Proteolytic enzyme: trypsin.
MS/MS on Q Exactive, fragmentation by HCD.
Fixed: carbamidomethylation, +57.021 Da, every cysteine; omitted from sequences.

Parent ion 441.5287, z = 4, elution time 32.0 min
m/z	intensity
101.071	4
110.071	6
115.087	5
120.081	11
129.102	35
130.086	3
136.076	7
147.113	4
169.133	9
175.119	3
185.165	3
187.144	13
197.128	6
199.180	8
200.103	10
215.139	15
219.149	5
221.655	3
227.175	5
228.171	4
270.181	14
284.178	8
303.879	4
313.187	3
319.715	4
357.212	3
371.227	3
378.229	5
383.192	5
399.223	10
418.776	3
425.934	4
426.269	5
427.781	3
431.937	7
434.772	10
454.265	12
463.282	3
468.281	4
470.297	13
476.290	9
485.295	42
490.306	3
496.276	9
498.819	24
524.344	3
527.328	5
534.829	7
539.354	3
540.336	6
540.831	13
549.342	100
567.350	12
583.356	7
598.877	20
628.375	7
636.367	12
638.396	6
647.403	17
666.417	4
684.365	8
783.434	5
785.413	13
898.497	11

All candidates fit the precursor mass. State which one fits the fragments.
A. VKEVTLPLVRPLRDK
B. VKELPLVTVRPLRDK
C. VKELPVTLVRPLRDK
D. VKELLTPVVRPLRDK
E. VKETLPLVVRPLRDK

Candidate C: VKELPVTLVRPLRDK. Matched b and y ions: 6 for A, 11 for B, 13 for C, 9 for D and 5 for E.

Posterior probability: 99%
Fragment annotation: y1-18 129.102, y1-17 130.086, y1 147.113, internal-PV-28 169.133, internal-TL-28 187.144, internal-PV 197.128, internal-TL 215.139, b2 228.171, b5^2 284.178, b3 357.212, internal-KEL 371.227, y11^3 431.937, internal-KELP 468.281, b4 470.297, y8^2 498.819, a5 539.354, y9-18^2 540.336, y9-17^2 540.831, y9^2 549.342, b5 567.350, y10^2 598.877, y5 628.375, y11-18^2 638.396, y11^2 647.403, b6 666.417